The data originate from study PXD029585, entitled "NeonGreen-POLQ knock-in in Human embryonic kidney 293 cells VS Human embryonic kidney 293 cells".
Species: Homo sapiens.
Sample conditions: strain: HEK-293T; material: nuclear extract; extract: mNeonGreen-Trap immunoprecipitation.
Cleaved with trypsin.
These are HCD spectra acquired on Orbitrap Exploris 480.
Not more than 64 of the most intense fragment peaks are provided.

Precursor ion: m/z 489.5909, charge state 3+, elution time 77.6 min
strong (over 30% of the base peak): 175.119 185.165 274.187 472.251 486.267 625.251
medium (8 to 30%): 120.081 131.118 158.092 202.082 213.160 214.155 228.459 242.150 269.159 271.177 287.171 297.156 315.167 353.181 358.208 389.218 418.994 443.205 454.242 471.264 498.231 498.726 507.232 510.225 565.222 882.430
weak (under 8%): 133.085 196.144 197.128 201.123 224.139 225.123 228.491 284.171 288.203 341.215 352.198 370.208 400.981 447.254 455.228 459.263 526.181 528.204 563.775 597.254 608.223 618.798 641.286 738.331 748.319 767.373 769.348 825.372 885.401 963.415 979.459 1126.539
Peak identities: y3 +PPK = 341.215, y9^2 = 472.251, b8 = 825.372, b10^2 +TS = 507.232, b11 +L = 1126.539, b11^2 = 563.775, b10-H2O^2 = 498.231, b10-NH3^2 = 498.726
Candidates:
1. KSHNGAETTSLPPK	0.40
2. none of these	0.60
Precursor neutral mass: 1465.751 Da